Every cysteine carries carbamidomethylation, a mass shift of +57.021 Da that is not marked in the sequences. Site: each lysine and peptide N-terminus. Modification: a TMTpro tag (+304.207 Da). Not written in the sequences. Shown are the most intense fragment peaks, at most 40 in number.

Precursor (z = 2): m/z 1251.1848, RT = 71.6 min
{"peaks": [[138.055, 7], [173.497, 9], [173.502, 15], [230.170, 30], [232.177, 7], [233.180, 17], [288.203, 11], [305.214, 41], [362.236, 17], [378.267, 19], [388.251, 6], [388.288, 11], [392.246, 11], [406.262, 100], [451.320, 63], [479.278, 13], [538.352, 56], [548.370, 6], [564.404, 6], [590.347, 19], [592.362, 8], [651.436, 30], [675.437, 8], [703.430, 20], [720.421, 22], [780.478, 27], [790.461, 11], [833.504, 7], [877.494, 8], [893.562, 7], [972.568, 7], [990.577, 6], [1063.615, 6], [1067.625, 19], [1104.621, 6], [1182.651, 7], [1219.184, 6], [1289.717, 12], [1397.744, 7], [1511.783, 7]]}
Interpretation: TPSLSSLNSQDSSIEISK
Probability: 0.99
Modifications: only the fixed ones
Theoretical neutral mass: 2500.3518 Da
Matched intensity: 67%
Cleavages seen: 14 of 17
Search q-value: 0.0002
Protein: Kinase D-interacting substrate of 220 kDa (Kidins220, Q9EQG6)
Residues: 1349-1366
Neutral mass: 2500.355 Da
Assignments: {"y1": 451.320, "y2": 538.352, "y3": 651.436, "y4": 780.478, "y5": 893.562, "y7": 1067.625, "y8": 1182.651, "y10": 1397.744, "y11": 1511.783, "b1": 406.262, "b3": 590.347, "b4": 703.430, "b5": 790.461, "b6": 877.494, "b7": 990.577, "b8": 1104.621, "b7-H2O": 972.568, "a1": 378.267, "a4": 675.437, "intact tag": 305.214}

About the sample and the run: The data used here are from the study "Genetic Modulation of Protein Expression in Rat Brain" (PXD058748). Species sampled: Rattus norvegicus. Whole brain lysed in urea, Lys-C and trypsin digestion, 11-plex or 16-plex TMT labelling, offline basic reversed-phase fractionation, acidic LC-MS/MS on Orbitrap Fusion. Digested with trypsin. Recorded with HCD fragmentation (instrument: Orbitrap Fusion).